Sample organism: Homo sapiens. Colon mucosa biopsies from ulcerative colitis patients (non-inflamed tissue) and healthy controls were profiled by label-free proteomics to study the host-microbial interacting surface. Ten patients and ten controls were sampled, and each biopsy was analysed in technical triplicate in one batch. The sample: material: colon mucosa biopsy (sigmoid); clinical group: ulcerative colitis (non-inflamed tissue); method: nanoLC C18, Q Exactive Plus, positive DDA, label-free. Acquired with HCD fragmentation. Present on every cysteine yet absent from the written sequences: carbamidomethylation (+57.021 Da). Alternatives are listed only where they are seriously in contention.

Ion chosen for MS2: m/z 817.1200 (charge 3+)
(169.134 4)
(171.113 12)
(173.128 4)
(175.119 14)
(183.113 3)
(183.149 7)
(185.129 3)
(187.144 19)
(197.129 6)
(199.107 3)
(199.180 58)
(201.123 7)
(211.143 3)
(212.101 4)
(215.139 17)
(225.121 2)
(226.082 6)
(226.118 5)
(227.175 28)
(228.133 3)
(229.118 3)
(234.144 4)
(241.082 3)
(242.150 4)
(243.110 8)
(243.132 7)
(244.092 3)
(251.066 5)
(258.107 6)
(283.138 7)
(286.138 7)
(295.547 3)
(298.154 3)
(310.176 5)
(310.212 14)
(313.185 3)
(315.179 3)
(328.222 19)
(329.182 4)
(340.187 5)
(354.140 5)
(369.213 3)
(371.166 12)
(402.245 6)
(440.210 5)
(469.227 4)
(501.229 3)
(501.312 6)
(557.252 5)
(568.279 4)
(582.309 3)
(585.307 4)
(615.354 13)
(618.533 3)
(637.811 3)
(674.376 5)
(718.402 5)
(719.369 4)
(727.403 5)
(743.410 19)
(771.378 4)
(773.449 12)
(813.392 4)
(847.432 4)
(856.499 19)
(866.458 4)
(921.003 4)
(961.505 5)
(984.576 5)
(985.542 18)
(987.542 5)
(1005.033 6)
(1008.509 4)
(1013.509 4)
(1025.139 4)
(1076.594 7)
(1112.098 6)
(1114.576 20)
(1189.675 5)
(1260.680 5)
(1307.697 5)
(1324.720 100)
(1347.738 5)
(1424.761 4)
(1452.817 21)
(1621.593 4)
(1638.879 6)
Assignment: LITINQQWKPIEELQNVQRV 99%
Modifications: none; Calculated mass: 2448.3489 Da; Share of listed intensity explained: 65%; Cleavages seen: 13 of 19; Organism: Homo sapiens
Matched peaks: 402.245: y3, 501.312: y4, 615.354: y5, 743.410: y6, 856.499: y7, 985.542: y8, 1114.576: y9, 1324.720: y11, 1452.817: y12, 1638.879: y13, 1005.033: y16^2, 1112.098: y18^2, 227.175: b2, 328.222: b3, 1307.697: y11-NH3, 718.402: y12-NH3^2, 310.212: b3-H2O, 199.180: a2, 183.149: internal PI-CO, 187.144: internal IT-CO, 197.129: internal IT-H2O, 211.143: internal PI, 215.139: internal IT, 225.121: internal IE-H2O, 228.133: internal IN, 242.150: internal LQ, 243.110: internal NQ, 243.132: internal IE, 315.179: internal WK, 329.182: internal TIN, 340.187: internal PIE, 371.166: internal NQQ, 469.227: internal PIEE, 582.309: internal PIEEL